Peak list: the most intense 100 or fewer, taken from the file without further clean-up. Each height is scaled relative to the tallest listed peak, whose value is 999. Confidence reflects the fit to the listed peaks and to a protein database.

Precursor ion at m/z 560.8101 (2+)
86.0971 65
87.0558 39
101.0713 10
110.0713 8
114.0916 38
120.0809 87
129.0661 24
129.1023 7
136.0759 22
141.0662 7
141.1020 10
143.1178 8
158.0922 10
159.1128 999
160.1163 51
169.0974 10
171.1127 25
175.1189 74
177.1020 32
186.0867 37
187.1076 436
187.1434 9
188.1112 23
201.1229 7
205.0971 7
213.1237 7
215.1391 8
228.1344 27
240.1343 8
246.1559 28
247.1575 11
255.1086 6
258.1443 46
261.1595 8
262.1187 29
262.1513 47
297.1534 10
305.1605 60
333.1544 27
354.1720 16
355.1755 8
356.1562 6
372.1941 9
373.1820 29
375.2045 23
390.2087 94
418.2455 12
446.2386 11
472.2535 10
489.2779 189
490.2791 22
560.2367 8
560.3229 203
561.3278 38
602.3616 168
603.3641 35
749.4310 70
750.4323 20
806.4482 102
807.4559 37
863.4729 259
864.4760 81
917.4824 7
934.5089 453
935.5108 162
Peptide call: SVAGGFLVQSR
Confidence: 0.99
Mods: none
Calculated mass: 1119.6037 Da
Mass error: +1.8 ppm
Intensity explained: 87%
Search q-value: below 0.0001
Source protein: Bifunctional purine biosynthesis protein PurH (purH, Q9ABY4)
Protein's organism: Caulobacter vibrioides
Annotation:
| m/z | ion |
|---|---|
| 175.1189 | y1 |
| 262.1513 | y2 |
| 390.2087 | y3 |
| 489.2779 | y4 |
| 602.3616 | y5 |
| 749.4310 | y6 |
| 806.4482 | y7 |
| 863.4729 | y8 |
| 934.5089 | y9 |
| 187.1076 | b2 |
| 258.1443 | b3 |
| 158.0922 | y1-NH3 |
| 373.1820 | y3-NH3 |
| 472.2535 | y4-NH3 |
| 917.4824 | y9-NH3 |
| 169.0974 | b2-H2O |
| 240.1343 | b3-H2O |
| 297.1534 | b4-H2O |
| 159.1128 | a2 |
| 129.0661 | internal AG |
| 143.1178 | internal VA-CO |
| 171.1127 | internal VA |
| 177.1020 | internal GF-CO |
| 186.0867 | internal AGG |
| 205.0971 | internal GF |
| 228.1344 | internal VQ |
| 261.1595 | internal FL |
| 262.1187 | internal GGF |
| 333.1544 | internal AGGF |
| 375.2045 | internal GGFL |
| 86.0971 | imm(L/I) |
| 101.0713 | imm(Q) |
| 120.0809 | imm(F) |
| 160.1163 | a2 iso1 |
| 188.1112 | b2 iso1 |
| 490.2791 | y4 iso1 |
| 603.3641 | y5 iso1 |
| 750.4323 | y6 iso1 |
| 807.4559 | y7 iso1 |
| 864.4760 | y8 iso1 |
| 935.5108 | y9 iso1 |

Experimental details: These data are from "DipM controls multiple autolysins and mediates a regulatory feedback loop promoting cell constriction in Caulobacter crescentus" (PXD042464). Species sampled: Caulobacter vibrioides. Peptides were generated by digestion with trypsin. Recorded with HCD fragmentation (instrument: Q Exactive Plus).